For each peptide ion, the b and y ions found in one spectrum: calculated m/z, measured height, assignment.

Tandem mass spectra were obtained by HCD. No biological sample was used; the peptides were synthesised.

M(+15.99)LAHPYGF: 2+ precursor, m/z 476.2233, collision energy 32
166.086 959 y1
223.108 639 y2
235.115 110 b4^2
261.127 589 b2
332.164 250 b3
386.171 200 y3
393.684 40 b7^2
469.223 410 b4
483.224 999 y4
566.276 40 b5
620.283 80 y5
691.320 230 y6
729.339 90 b6
786.360 120 b7
804.404 120 y7

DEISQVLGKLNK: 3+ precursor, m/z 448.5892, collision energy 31
147.113 160 y1
245.077 999 b2
261.156 190 y2
280.182 40 y5^2
336.724 90 y6^2
358.161 60 b3
374.240 170 y3
386.258 120 y7^2
445.193 20 b4
450.287 150 y8^2
493.803 989 y9^2
502.335 70 y4
550.345 480 y10^2
559.356 679 y5
614.867 10 y11^2
672.440 799 y6
771.509 589 y7
899.567 70 y8
986.599 130 y9

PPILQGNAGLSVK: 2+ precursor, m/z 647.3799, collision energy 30
147.113 999 y1
195.113 180 b2
246.181 300 y2
308.197 300 b3
333.213 290 y3
421.281 250 b4
503.319 130 y5
549.340 220 b5
598.854 849 y12^2
745.420 440 y8
791.441 120 b8
848.462 250 b9
873.479 340 y9
961.547 210 b10
986.563 599 y10
1048.579 240 b11
1099.647 140 y11
1147.647 140 b12
1196.700 230 y12

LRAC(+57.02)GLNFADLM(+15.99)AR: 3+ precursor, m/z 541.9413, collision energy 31
175.119 70 y1
246.156 70 y2
253.641 40 y4^2
270.192 40 b2
279.644 50 b5^2
311.155 10 y5^2
336.187 70 b6^2
341.230 10 b3
393.191 210 y3
420.208 30 y7^2
466.742 210 b8^2
501.260 60 b4
502.261 30 b9^2
506.276 280 y4
558.282 500 b5
621.302 999 y5
671.366 380 b6
692.340 579 y6
785.409 879 b7
839.408 180 y7
932.477 140 b8
953.451 70 y8
1003.514 10 b9
1118.541 40 b10

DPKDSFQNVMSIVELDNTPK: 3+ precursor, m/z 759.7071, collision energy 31
147.113 150 y1
213.087 20 b2
244.166 350 y2
341.182 80 b3
345.213 120 y3
409.688 230 b7^2
456.209 40 b4
459.256 170 y4
466.709 559 b8^2
516.243 370 b9^2
543.241 70 b5
574.283 300 y5
581.763 80 b10^2
687.367 519 y6
690.309 140 b6
816.410 849 y7
818.368 350 b7
915.478 999 y8
932.411 509 b8
1028.562 210 y9
1031.479 300 b9
1115.594 599 y10
1162.520 60 b10
1246.635 370 y11
1362.636 30 b12

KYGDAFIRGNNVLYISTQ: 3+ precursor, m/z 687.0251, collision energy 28
147.076 969 y1
248.124 569 y2
335.156 240 y3
448.240 50 y4
464.214 30 b4
611.304 50 y5
618.810 110 b11^2
668.344 310 b12^2
682.320 10 b6
724.886 809 b13^2
795.404 20 b7
806.418 999 b14^2
862.960 579 b15^2
906.476 220 b16^2
956.999 120 b17^2

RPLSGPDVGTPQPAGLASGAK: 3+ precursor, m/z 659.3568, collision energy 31
147.113 20 y1
254.161 20 b2
362.203 70 y4
367.245 20 b3
386.222 140 y9^2
411.727 50 b8^2
433.241 50 y5
440.238 50 b9^2
454.277 20 b4
490.762 80 b10^2
498.777 170 y11^2
511.299 40 b5
549.301 20 y12^2
603.346 90 y7
674.383 70 y8
723.378 290 b7
771.436 999 y9
822.447 140 b8
879.468 180 b9
899.495 50 y10
980.516 390 b10
996.547 240 y11
1154.616 20 y13
1205.627 40 b12

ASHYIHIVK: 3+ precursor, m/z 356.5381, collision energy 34
147.113 999 y1
159.076 120 b2
246.181 549 y2
248.666 150 y4^2
296.135 380 b3
305.208 50 y5^2
355.174 160 b6^2
359.265 270 y3
386.739 50 y6^2
455.269 90 y7^2
459.199 290 b4
496.324 260 y4
498.785 20 y8^2
572.283 160 b5
609.408 120 y5
709.342 120 b6
772.472 100 y6

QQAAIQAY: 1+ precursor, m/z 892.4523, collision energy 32
182.081 314 y1
257.124 571 b2
328.162 742 b3
399.199 999 b4
494.261 571 y4
512.283 371 b5
640.341 114 b6
711.378 114 b7